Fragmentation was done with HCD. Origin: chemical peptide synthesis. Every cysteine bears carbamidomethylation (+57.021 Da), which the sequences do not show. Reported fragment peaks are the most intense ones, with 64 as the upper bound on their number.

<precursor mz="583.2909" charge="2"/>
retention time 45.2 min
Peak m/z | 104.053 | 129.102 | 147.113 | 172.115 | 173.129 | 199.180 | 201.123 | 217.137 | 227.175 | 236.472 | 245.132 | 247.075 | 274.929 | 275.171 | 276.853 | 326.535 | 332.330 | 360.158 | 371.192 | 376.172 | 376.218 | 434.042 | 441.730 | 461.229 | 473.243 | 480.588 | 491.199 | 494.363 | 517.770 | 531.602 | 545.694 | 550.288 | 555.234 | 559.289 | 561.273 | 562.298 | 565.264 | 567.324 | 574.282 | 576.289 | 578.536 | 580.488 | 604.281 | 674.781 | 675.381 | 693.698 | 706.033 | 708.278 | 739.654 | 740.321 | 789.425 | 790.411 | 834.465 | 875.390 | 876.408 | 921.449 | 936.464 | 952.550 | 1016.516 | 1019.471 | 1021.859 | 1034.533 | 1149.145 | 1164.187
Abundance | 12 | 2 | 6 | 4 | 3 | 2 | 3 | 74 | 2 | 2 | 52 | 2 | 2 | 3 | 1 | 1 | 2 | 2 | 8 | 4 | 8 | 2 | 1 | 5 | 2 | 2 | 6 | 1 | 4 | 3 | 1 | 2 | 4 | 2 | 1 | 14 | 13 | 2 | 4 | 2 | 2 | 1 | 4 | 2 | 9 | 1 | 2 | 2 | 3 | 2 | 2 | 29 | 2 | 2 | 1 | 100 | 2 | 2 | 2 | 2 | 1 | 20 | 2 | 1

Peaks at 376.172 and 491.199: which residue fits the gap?
The gap equals 115.027 and corresponds to aspartate (D), which has a residue mass of 115.027.

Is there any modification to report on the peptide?
No modifications to list.

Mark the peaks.
- y1 +K, 147.113
- y2 +Q, 275.171
- y3 +T, 376.218
- y4 +W, 562.298
- y5 +I, 675.381
- y6 +D, 790.411
- y7 +M, 921.449
- y7++, 461.229
- y8 +L, 1034.533
- y8++, 517.770
- b2 +ML, 245.132
- b3 +M, 376.172
- b4 +D, 491.199
- b5 +I, 604.281
- b8 +WTQ, 1019.471
- y1-H2O, 129.102
- y8-H2O, 1016.516
- a2, 217.137
- a5, 576.289
- parent-H2O++, 574.282
- internal MD, 247.075
- internal LMD, 360.158
- internal LMDI, 473.243
- Imm-M, 104.053

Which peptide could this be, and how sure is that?
* MLMDIWTQK | confident

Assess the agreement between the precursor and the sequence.
Theoretical m/z = 583.2908, thus error = +0.1 ppm.